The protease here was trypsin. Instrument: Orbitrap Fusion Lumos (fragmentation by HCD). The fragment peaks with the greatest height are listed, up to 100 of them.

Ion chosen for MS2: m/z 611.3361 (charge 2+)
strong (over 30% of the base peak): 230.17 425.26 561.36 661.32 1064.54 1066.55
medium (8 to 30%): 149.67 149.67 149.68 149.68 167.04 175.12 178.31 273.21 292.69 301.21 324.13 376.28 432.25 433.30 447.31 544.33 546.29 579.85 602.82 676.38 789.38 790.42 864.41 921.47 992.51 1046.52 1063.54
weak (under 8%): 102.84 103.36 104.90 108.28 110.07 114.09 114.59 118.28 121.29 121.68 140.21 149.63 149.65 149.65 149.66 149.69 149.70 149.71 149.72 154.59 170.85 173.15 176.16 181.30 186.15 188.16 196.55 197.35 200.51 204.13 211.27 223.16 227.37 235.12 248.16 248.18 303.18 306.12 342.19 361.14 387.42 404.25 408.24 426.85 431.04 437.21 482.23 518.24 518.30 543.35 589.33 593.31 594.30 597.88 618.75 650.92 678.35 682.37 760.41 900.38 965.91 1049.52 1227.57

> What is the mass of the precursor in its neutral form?
The m/z less the proton mass (1.00728), all multiplied by 2, is 1220.658 Da.

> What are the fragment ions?
230.17 -> intact tag; 273.21 -> a1; 301.21 -> b1; 376.28 -> y1; 404.25 -> a2; 432.25 -> b2; 433.30 -> y2; 518.30 -> a3; 543.35 -> y3-H2O; 544.33 -> y3-NH3; 546.29 -> b3; 561.36 -> y3; 602.82 -> p-NH3^2; 661.32 -> b4; 676.38 -> y4; 789.38 -> b5; 790.42 -> y5; 921.47 -> y6

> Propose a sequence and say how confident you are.
[+229.1629]-AMNDQGK[+229.1629]
Probability correct: 99%
Lower-ranked matches: none close

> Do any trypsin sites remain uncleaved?
Count: 0.

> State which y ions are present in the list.
y1, y2, y3, y4, y5 and y6.

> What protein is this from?
Prostaglandin E synthase 2 (Ptges2, Q8BWM0), residues 193 to 199.

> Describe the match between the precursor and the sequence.
A theoretical m/z of 611.3367 puts the error at -1.0 ppm.